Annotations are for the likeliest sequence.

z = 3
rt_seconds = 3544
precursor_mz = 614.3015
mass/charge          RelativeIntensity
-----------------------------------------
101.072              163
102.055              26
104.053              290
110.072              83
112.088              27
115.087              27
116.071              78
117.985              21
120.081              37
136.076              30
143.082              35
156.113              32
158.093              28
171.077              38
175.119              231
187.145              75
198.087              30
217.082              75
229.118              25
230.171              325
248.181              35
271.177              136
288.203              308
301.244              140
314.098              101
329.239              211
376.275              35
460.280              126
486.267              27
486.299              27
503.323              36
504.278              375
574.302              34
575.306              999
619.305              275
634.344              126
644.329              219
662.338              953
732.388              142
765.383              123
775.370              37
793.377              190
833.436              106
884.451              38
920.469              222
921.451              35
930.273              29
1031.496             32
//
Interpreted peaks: 175.119 is y1 | 288.203 is y2 | 504.278 is y4 | 619.305 is y5 | 732.388 is y6 | 833.436 is y7 | 920.469 is y8 | 329.239 is b1 | 460.280 is b2 | 575.306 is b3 | 662.338 is b4 | 793.377 is b5 | 158.093 is y1-NH3 | 271.177 is y2-NH3 | 486.267 is y4-H2O | 1031.496 is y9-NH3 | 644.329 is b4-H2O | 775.370 is b5-H2O | 301.244 is a1 | 634.344 is a4 | 765.383 is a5 | 217.082 is internal SE | 229.118 is internal LD | 101.072 is Q immonium | 102.055 is E immonium | 104.053 is M immonium | 112.088 is R-NH3 immonium | 230.171 is intact tag
Candidate: [+229.1629]-VMDSMQSTLDSEIR
Probability correct: 99%
Could also be: none
PTMs: a TMT 6/10/11-plex tag on the N-terminus | Molecular formula: C72[13C]4H130N19[15N]O28S2 | Theoretical neutral mass: 1839.8909 Da | Mass error: -4.5 ppm | Intensity explained: 87% | Stretches of unproven order: S11-E12

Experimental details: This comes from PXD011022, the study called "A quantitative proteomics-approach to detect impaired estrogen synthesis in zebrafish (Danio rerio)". The sample was taken from Danio rerio. Conditions of this sample: material: liver; time: 21 days exposure. Digest: trypsin. Instrument = Q Exactive.